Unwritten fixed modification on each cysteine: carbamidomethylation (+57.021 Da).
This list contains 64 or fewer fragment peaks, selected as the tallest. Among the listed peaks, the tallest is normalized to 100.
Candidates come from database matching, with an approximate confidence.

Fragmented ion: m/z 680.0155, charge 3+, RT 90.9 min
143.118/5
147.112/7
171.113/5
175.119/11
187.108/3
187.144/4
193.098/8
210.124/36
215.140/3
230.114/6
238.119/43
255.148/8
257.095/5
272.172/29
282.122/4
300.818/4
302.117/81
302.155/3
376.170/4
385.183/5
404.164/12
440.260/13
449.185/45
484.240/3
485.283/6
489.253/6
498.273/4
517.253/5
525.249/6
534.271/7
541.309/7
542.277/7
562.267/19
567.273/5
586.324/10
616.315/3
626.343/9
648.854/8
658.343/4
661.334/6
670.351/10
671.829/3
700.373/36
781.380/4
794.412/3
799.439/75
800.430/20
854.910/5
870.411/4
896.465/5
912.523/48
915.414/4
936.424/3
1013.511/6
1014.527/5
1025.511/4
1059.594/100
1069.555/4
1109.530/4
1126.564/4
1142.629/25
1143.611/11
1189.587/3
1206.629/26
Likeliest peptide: KCPGVPSGLETLEETPAPR (prob. 0.90)
Monoisotopic mass: 2037.0201 Da
Bonds covered: 9 of 18
Taxon: Rattus norvegicus
Cleavage: one end was not made by the enzyme
Fragment annotation:
- y1, 175.119
- y2-NH3, 255.148
- y2, 272.172
- y4, 440.260
- b5-NH3, 525.249
- y5, 541.309
- b5, 542.277
- y6, 670.351
- y7-H2O, 781.380
- b9, 896.465
- y9, 1013.511
- b10, 1025.511
- b11-NH3, 1109.530
- b11, 1126.564

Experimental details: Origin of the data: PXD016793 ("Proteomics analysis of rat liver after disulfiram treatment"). The sample originates from Rattus norvegicus. The sample: strain: Sprague-Dawley; material: liver; treatment: none (standard diet alone); dose: 0 mg/kg body weight; medium: standard diet; time: 12 weeks. The peptides result from digestion with trypsin. Acquisition: HCD on Q Exactive.